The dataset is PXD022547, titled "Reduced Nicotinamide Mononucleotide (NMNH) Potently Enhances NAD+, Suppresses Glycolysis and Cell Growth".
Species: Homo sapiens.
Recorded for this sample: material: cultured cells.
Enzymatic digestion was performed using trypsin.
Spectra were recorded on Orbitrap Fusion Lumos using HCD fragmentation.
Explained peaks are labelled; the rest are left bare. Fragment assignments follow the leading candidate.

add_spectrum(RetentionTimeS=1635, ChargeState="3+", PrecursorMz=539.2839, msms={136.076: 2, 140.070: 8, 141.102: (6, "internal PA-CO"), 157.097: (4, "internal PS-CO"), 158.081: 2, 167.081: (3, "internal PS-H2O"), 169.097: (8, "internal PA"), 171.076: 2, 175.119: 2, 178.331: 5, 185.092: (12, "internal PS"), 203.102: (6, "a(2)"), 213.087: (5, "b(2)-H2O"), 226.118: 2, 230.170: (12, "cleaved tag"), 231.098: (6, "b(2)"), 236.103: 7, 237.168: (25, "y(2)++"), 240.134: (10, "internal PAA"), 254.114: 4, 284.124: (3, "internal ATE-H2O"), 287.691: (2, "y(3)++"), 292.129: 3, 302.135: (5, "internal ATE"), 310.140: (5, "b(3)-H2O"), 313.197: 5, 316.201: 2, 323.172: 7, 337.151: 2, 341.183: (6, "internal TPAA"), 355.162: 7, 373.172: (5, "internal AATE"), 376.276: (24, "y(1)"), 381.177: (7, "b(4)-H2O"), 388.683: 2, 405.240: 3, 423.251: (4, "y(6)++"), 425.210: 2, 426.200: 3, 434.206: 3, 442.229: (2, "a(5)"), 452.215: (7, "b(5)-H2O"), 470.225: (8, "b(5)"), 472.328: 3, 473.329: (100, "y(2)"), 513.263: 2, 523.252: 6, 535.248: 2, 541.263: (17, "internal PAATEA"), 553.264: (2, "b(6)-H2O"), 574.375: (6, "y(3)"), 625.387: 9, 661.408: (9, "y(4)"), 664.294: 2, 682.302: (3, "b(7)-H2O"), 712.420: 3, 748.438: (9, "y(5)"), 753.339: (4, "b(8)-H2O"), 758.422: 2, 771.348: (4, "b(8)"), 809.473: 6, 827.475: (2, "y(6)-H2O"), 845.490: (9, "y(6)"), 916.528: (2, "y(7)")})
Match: ETPAATEAPSSTPK(+229.16)
Probability correct: 0.99
Modified residues: a TMT 6/10/11-plex tag on K14; Precursor mass error: -0.3 ppm; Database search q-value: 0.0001; Protein match: Brain acid soluble protein 1 (BASP1, P80723); Taxon: Homo sapiens; Order taken from the database: E1-T2, P3-A5, T6-E7